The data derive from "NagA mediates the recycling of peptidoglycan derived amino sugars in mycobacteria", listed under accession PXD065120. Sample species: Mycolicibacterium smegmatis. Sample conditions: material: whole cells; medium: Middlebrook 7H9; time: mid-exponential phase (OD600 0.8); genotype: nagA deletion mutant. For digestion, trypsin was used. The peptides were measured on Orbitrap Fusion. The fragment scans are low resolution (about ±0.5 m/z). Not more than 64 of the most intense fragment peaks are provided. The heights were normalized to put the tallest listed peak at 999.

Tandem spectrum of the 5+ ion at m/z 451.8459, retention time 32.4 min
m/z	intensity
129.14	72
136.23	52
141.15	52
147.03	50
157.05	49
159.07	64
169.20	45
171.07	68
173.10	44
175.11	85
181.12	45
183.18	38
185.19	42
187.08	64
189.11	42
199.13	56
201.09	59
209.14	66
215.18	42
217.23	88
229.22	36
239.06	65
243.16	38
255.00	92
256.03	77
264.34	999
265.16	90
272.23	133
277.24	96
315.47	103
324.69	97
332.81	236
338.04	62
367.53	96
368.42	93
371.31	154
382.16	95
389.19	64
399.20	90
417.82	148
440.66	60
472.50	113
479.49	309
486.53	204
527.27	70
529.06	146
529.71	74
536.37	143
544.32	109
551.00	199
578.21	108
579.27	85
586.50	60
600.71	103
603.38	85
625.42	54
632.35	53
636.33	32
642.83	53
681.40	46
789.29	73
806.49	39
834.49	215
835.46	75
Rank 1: RIEHQVAHEVVSEVDVRPR
Assignment confidence: 99%
Modifications: none
Chemical formula: C96H159N33O30
Calculated monoisotopic mass: 2254.1931 Da
Precursor error: +0.0 ppm
Intensity explained: 56%
Backbone bonds with an ion: 11 of 18
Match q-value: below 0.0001
Protein match: Putative ligase MSMEG_5435/MSMEI_5285 (MSMEG_5435, A0R3D6)
Position in protein: 498-516
Fragment annotation:
  129.14 a1
  175.11 y1
  264.34 y4++
  272.23 y2
  332.81 b5++
  371.31 a3 or y6++
  382.16 b3-NH3 or b6++
  399.20 b3
  417.82 b7++
  479.49 y8++
  486.53 b8++
  527.27 y4
  529.06 y9++
  536.37 b4
  551.00 b9++
  578.21 y10++
  600.71 b10++
  625.42 y5-NH3
  834.49 b7
  835.46 b7 isotope